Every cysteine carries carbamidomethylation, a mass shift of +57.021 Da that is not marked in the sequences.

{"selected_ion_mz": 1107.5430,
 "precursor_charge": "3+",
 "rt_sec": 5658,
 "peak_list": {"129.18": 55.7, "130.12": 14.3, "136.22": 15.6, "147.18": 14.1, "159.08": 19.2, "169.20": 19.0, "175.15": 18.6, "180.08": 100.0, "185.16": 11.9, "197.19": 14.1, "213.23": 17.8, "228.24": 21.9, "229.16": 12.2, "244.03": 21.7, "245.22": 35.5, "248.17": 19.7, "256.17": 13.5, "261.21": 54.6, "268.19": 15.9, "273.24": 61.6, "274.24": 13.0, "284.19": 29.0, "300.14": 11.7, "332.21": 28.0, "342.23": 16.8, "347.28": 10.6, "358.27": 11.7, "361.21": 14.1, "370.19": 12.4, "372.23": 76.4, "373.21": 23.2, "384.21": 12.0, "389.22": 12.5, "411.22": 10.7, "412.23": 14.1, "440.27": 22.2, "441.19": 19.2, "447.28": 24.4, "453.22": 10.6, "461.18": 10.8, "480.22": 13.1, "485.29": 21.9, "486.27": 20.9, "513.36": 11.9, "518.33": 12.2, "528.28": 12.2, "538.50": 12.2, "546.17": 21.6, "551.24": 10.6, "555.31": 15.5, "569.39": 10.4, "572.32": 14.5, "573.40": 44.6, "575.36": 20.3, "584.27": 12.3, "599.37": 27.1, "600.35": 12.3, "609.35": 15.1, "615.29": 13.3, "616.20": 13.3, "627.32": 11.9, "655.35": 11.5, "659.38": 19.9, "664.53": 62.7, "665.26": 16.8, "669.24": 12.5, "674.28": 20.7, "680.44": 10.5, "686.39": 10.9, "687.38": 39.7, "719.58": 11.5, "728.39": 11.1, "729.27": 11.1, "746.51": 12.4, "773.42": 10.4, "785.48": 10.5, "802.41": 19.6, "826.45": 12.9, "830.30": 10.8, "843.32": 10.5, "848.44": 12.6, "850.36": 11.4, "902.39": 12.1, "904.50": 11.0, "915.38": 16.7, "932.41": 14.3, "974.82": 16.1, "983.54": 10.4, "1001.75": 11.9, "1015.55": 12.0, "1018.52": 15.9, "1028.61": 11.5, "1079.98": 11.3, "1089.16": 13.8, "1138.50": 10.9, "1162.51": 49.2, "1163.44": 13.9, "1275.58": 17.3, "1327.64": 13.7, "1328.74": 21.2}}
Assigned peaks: 147.18 is y_1 +K; 248.17 is y_2 +T; 361.21 is y_3 +I; 573.40 is y_5 +PD; 687.38 is y_6 +N; 802.41 is y_7 +D; 1018.52 is y_9 +TD; 1162.51 is y_11 +GS; 1275.58 is y_12 +I; 1089.16 is y_19^2; 261.21 is b_2 +LM[Oxidation]; 332.21 is b_3 +A; 461.18 is b_4 +E; 575.36 is b_5 +N; 932.41 is b_8 +GNW; 129.18 is y_1-H2O; 615.29 is b_6-NH3; 728.39 is b_7-H2O; 915.38 is b_8-NH3; 136.22 is immonium Y; 159.08 is immonium W; 1163.44 is y_11 isotope
Candidate: LM[Oxidation]AENGNWLVEVKPWYVIGSTDDNPDITK (confidence 99%)
Chemical formula: C149H226N36O48S; Theoretical neutral mass: 3319.6071 Da; Intensity explained: 27%; Backbone bonds with an ion: 15 of 28; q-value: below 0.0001; Order taken from the database: L1-M2, G6-W8, L9-V10, E11-V17, G19-S20, T21-D22, P25-D26

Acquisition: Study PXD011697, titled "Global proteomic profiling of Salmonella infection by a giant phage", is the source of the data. Derived from Salmonella phage SPN3US. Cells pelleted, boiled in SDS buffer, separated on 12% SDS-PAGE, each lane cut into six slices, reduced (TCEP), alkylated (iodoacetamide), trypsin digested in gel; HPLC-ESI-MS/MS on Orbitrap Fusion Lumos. Recorded for this sample: material: cells; medium: M9CA medium with glucose. The digesting enzyme was trypsin. The mass spectrometer used for acquisition was Orbitrap Fusion Lumos. Fragment masses are of low resolution, good to about 0.5 m/z.